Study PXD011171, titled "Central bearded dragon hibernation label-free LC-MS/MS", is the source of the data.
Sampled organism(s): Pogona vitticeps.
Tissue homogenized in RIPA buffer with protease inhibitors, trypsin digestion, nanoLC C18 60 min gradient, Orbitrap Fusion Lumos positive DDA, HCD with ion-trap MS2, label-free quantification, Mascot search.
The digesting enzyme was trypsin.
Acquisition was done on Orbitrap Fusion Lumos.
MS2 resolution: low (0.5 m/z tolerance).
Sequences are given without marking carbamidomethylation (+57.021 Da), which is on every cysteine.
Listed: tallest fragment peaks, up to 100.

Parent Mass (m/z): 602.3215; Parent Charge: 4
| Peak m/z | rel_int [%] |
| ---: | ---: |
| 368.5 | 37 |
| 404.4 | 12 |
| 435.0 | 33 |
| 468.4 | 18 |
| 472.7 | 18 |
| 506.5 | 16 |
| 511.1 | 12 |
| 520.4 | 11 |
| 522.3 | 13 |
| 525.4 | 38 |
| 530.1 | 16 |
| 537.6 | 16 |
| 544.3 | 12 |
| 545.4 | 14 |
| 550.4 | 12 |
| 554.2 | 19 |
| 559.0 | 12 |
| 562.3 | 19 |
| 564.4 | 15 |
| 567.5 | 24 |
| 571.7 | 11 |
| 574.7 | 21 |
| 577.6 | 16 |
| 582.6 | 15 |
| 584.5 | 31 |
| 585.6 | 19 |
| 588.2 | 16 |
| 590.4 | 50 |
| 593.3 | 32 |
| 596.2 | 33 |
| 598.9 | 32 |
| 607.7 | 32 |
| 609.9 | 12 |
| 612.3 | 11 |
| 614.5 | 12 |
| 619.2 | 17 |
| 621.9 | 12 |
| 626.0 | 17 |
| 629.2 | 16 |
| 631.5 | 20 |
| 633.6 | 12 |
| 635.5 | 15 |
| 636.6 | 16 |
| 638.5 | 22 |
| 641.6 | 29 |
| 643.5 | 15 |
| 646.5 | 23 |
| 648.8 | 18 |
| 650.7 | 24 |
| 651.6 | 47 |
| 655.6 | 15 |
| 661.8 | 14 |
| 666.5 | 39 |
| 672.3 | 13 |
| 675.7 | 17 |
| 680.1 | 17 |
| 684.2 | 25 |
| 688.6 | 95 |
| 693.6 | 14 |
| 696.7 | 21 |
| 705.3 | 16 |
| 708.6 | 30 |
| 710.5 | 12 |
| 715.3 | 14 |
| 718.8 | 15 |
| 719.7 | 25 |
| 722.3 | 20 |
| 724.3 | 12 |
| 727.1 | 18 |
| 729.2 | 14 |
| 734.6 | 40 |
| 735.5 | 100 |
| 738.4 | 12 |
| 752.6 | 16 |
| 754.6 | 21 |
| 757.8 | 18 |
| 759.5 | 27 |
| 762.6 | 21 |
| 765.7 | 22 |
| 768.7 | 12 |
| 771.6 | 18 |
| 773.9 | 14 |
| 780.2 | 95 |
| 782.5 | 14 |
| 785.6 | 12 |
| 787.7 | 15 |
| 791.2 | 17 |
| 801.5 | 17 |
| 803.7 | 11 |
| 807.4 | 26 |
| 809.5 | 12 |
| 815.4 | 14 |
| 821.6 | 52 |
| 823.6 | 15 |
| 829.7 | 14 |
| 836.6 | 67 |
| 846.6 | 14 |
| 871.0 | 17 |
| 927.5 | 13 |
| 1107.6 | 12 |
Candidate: YTEISKRTQPPPCLPLGPSHK - 95%
Modified residues: only the fixed ones; Chemical formula: C107H172N30O31S; Explained intensity: 24%; From protein: NADH dehydrogenase [ubiquinone] 1 alpha subcomplex subunit 7 (NDUFA7, A0ABM5ELT4); Neutral mass: 2405.257 Da; Residues whose order the peaks leave open: Y1-K6, R7-Q9, P12-C13, P18-S19, H20-K21
Peaks accounted for:
mz,ion
368.5,y(7)++
468.4,y(4)
525.4,y(5)
590.4,b(15)+++
638.5,y(6)
651.6,b(11)++
708.6,b(19)+++
722.3,b(6)
735.5,y(7)
780.2,b(13)++
836.6,b(14)++
1107.6,b(9)